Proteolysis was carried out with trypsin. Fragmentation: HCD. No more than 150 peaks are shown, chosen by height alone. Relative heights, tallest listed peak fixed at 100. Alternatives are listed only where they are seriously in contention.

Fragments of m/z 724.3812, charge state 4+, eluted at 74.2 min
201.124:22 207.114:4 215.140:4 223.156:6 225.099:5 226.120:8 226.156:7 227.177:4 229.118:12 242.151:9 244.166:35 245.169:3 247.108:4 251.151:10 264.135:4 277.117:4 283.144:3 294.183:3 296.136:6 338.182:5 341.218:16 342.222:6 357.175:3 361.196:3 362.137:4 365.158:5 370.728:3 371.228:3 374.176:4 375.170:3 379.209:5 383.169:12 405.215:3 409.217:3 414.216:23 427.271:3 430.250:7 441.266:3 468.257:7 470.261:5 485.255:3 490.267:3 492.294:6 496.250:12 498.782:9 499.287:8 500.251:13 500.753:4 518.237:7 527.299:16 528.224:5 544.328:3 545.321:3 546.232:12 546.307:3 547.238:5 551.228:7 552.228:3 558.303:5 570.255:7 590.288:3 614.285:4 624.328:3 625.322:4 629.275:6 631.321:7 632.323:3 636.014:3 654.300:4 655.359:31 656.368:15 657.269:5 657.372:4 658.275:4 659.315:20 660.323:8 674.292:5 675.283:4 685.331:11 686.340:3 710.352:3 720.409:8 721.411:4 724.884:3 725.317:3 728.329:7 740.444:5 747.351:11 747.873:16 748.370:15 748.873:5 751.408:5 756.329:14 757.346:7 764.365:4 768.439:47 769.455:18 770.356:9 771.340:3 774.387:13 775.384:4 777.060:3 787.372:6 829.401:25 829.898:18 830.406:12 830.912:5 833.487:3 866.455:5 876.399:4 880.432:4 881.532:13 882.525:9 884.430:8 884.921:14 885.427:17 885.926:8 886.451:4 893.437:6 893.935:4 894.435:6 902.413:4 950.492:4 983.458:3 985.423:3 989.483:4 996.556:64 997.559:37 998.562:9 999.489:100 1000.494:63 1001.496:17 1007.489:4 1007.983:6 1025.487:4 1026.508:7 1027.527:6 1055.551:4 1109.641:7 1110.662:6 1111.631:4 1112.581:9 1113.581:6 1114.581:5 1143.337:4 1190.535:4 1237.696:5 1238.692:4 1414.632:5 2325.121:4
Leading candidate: YIHLQLIDIQYSASHIPQSEQWPK
Estimated confidence: high
Also possible: none
Modified residues: none | Molecular formula: C134H200N34O38 | Calculated monoisotopic mass: 2893.4763 Da | Precursor mass error: +6.7 ppm | Matched intensity: 68% | Bond coverage: 16 of 23
Fragment annotation:
y2	244.166
y3	430.250
y4	558.303
y6	774.387
y8	999.489
y8++	500.251
y9	1112.581
y10++	625.322
y13++	747.873
y14++	829.401
y15++	893.437
y17++	1007.489
b3	414.216
b4	527.299
b5	655.359
b6	768.439
b7	881.532
b7++	441.266
b8	996.556
b8++	498.782
b9	1109.641
b10	1237.696
y2-H2O	226.156
y3-NH3++	207.114
y6-NH3	757.346
y7-H2O	884.430
y7-NH3	885.427
y15-NH3++	884.921
b6-NH3	751.408
b8-NH3++	490.267
a6	740.444
int(ID-CO)	201.124
int(IH-CO)	223.156
int(SH)	225.099
int(PQ)	226.120
int(LI)	227.177
int(ID)	229.118
int(LQ)	242.151
int(IH)	251.151
int(ASH)	296.136
int(SHI)	338.182
int(DIQ)	357.175
int(HLQ)	379.209
int(SASH)	383.169
int(IQY)	405.215
int(QLID)	470.261
int(IHLQ)	492.294
int(PQSEQ)	570.255
int(PQSEQW)	756.329
y2 isotope	245.169
b8++ isotope	499.287
y8++ isotope	500.753
b5 isotope	656.368
b5 2nd isotope	657.372
y13++ isotope	748.370
y13++ 2nd isotope	748.873
y6 isotope	775.384
y14++ isotope	829.898
y14++ 2nd isotope	830.406
y14++ 3rd isotope	830.912
y15++ isotope	893.935
y15++ 2nd isotope	894.435
b8 isotope	997.559
b8 2nd isotope	998.562
y8 isotope	1000.494
y8 2nd isotope	1001.496
y17++ isotope	1007.983
y9 isotope	1113.581
y9 2nd isotope	1114.581
b10 isotope	1238.692